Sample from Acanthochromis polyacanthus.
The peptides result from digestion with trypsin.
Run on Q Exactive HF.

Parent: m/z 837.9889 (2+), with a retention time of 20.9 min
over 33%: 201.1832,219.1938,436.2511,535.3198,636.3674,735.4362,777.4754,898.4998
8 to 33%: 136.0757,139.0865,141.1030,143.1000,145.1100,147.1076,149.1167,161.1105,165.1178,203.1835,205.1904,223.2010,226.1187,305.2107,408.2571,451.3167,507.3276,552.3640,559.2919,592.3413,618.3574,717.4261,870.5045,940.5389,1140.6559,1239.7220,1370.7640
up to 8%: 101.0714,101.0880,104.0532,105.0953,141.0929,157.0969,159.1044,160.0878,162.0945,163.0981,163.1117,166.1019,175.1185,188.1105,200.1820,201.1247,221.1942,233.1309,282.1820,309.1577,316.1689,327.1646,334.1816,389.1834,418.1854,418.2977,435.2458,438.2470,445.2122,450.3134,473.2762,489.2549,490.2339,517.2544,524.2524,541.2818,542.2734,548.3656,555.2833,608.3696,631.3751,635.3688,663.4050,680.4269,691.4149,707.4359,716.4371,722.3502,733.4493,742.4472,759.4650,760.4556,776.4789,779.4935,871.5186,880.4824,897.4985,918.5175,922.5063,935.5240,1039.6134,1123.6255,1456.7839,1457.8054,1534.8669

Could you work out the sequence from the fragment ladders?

The precursor ion at m/z 837.9889 carries charge 2+, so its neutral mass is 1673.963 Da.

Here is the y series, read from the C-terminus and starting from water plus a proton (19.018):
y1 451.3167: +432.2989 = K(+304.21)
y2 552.3640: +101.0473 = T
y3 680.4269: +128.0629 = Q
y4 777.4754: +97.0485 = P
y5 940.5389: +163.0635 = Y
y6 1039.6134: +99.0745 = V
y7 1140.6559: +101.0425 = T
y8 1239.7220: +99.0661 = V
Step from the last y ion to MH+: 435.25 = M with the terminal +304.21

Reading the b ions from the N-terminus, with a proton (1.007) as the start:
b1 436.2511: +435.2438 = M with the terminal +304.21
b2 535.3198: +99.0687 = V
b3 636.3674: +101.0476 = T
b4 735.4362: +99.0688 = V
b5 898.4998: +163.0636 = Y

Match: (+304.21)-MVTVYPQTK(+304.21), calculated mass 1673.964 Da.

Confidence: very strong
Peak assignments: 101.0714 immonium Q; 104.0532 immonium M; 136.0757 immonium Y; 201.1247 int(VT); 226.1187 int(PQ); 305.2107 tag ion; 309.1577 int(PQT-H2O); 327.1646 int(PQT); 389.1834 int(YPQ); 408.2571 a1; 436.2511 b1; 451.3167 y1; 507.3276 a2; 535.3198 b2; 552.3640 y2; 608.3696 a3; 618.3574 b3-H2O; 636.3674 b3; 680.4269 y3; 717.4261 b4-H2O; 735.4362 b4; 759.4650 y4-H2O; 760.4556 y4-NH3; 777.4754 y4; 870.5045 a5; 880.4824 b5-H2O; 898.4998 b5; 940.5389 y5; 1039.6134 y6; 1140.6559 y7; 1239.7220 y8